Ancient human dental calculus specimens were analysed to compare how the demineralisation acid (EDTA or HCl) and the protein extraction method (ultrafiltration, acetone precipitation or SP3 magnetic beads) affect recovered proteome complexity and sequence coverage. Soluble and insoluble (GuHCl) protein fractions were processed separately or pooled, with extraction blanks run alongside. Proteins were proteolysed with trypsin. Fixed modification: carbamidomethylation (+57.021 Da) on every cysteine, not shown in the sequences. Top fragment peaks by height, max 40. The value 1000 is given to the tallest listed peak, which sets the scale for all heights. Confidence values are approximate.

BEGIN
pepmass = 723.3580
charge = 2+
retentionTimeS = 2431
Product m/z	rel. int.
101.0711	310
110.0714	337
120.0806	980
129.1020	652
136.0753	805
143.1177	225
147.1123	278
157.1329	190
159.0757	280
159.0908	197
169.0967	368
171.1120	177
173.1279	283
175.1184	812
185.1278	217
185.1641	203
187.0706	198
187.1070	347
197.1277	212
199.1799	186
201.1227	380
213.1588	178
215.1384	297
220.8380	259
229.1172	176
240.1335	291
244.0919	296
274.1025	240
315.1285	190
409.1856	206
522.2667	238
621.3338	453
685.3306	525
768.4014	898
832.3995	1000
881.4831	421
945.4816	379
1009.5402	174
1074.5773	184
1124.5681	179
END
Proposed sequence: VSADQLFYLM[Oxidation]SR (almost certain)
Formula: C64H100N16O20S
Calculated mass: 1444.7021 Da
Error: -0.4 ppm
Bonds covered: 7 of 11
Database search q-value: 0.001
Measured neutral mass: 1444.701 Da
Annotation: 101.0711 (imm(Q)) | 120.0806 (imm(F)) | 136.0753 (imm(Y)) | 159.0757 (SA internal) | 169.0967 (b2-H2O) | 175.1184 (y1) | 187.0706 (AD internal) | 187.1070 (b2) | 240.1335 (b3-H2O) | 244.0919 (DQ internal) | 274.1025 (SAD internal) | 315.1285 (ADQ internal) | 409.1856 (y3) | 522.2667 (y4) | 621.3338 (y5-CH4SO) | 685.3306 (y5) | 768.4014 (y6-CH4SO) | 832.3995 (y6) | 881.4831 (y7-CH4SO) | 945.4816 (y7) | 1009.5402 (y8-CH4SO) | 1124.5681 (y9-CH4SO)